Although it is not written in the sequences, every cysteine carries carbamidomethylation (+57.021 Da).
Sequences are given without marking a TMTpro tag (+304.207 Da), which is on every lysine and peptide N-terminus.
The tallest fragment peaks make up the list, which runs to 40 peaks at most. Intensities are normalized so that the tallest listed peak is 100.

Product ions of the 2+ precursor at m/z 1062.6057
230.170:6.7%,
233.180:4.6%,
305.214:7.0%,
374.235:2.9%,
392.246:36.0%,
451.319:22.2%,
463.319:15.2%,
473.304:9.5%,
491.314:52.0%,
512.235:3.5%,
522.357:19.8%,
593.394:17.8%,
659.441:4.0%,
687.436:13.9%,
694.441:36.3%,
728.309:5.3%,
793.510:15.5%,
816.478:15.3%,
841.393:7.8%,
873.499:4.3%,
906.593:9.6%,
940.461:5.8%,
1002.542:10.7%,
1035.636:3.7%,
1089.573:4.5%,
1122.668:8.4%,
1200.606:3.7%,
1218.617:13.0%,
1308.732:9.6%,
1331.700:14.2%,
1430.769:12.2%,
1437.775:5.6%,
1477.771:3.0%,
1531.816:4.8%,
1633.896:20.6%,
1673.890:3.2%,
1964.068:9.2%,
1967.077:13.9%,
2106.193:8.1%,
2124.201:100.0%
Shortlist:
#1 SVPVEGESELVTAAK (prob. 0.99)
Chemical formula: C81[13C]14H160N18[15N]4O31 | Share of listed intensity explained: 88% | Bonds covered: 13 of 14 | From protein: General vesicular transport factor p115 (Uso1, P41542) | Residues: 828-842 | Taxon: Rattus norvegicus | Stretches of unproven order: P3-V4
Identified fragments: 451.319: y1+ | 522.357: y2+ | 593.394: y3+ | 694.441: y4+ | 793.510: y5+ | 906.593: y6+ | 1035.636: y7+ | 1122.668: y8+ | 1308.732: y10+ | 1437.775: y11+ | 1633.896: y13+ | 392.246: b1+ | 491.314: b2+ | 687.436: b4+ | 816.478: b5+ | 873.499: b6+ | 1002.542: b7+ | 1089.573: b8+ | 1218.617: b9+ | 1331.700: b10+ | 1430.769: b11+ | 1531.816: b12+ | 1673.890: b14+ | 473.304: b2-H2O+ | 1200.606: b9-H2O+ | 463.319: a2+ | 659.441: a4+ | 2124.201: parent+ | 512.235: int(PVEGE) | 305.214: tag ion

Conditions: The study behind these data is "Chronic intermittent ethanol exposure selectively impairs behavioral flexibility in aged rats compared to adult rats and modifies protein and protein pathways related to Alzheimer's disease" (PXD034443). Source species: Rattus norvegicus. Sample details: material: hippocampus; time: aged (70 weeks old at start); tmt mix: ethanol gavage and water gavage rats; fraction: 18. Enzyme used for proteolysis: trypsin. Mass spectrometer: Q Exactive HF.